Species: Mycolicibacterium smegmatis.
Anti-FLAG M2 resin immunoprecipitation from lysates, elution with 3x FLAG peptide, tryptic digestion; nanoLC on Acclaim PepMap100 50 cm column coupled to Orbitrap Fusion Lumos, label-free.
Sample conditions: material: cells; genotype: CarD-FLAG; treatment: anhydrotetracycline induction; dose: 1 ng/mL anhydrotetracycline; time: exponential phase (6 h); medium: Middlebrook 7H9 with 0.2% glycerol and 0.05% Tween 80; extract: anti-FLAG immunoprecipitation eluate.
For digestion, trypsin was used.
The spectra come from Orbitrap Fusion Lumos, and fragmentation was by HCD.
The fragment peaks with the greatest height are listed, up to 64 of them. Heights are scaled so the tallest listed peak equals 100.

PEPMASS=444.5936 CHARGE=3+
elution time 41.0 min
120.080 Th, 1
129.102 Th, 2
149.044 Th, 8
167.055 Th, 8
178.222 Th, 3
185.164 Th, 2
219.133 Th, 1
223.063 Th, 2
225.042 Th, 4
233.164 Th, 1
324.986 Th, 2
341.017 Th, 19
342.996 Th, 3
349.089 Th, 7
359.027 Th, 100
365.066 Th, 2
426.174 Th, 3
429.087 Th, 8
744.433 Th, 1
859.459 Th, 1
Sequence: VLLFDGGDRVLK
Match confidence: uncertain, 60%
Could also be: anything else (uncertain, 40%)
Interpreted peaks: 120.080 immonium F; 129.102 y(1)-H2O; 185.164 a(2); 744.433 y(7); 859.459 y(8)